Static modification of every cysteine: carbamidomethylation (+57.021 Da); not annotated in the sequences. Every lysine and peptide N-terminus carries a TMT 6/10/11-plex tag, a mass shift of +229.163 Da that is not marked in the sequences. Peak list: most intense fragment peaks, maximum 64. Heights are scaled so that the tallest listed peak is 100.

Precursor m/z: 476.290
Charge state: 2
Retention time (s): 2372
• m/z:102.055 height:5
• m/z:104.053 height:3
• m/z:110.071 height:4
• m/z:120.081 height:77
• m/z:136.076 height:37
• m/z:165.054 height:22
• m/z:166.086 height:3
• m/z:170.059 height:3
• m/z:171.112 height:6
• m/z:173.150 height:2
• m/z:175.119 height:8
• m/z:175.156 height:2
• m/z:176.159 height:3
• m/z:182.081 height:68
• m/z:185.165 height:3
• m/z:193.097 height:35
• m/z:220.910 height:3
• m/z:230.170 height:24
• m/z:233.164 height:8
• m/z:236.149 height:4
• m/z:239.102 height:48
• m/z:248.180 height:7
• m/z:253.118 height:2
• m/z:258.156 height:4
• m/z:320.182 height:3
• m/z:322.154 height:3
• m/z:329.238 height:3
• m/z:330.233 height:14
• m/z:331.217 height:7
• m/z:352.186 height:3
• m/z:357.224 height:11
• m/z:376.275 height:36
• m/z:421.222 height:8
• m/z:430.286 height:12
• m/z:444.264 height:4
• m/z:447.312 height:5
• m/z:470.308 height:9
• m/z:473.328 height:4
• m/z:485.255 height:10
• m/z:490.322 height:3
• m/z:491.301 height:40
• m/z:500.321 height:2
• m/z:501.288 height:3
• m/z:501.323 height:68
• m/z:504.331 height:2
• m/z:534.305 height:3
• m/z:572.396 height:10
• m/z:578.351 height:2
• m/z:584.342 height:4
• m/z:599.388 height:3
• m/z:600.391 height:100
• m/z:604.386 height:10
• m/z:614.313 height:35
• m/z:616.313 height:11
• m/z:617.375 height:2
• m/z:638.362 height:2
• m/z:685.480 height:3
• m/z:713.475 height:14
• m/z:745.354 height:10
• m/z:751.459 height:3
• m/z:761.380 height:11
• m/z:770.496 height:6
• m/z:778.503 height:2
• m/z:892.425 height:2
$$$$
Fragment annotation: y1+ +Y (182.081) | y2+ +G (239.102) | y3+ +I (352.186) | b1+ +T (331.217) | b2+ +V (430.286) | b3+ +A (501.323) | b4+ +V (600.391) | b5+ +I (713.475) | b6+ +G (770.496) | a3+ (473.328) | a4+ (572.396) | a5+ (685.480) | int VA (171.112) | imm(Y) (136.076) | whole tag (230.170)
Putative peptide: TVAVIGY
Chance of being right: 0.98
Next best: none in contention
Modified residues: only the fixed ones
Matched intensity: 47%
Cleavages seen: 6 of 6
Source protein: Ketol-acid reductoisomerase (NADP(+)) (ilvC, A0A6P1ZGI2)
Location: 18-24
Observed mass: 950.565 Da
Order taken from the database: none

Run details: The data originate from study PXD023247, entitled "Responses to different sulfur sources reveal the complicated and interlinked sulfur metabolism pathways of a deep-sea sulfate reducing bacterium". The sample was obtained from Oceanidesulfovibrio marinus. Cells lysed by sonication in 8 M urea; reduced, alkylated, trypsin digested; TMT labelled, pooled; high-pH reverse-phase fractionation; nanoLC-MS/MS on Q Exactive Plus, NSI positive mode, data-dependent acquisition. Experimental condition: run type: fraction series; strain: CS1; material: cells. The protein sample was treated with trypsin for digestion. Fragmentation by HCD; spectra measured on Q Exactive Plus.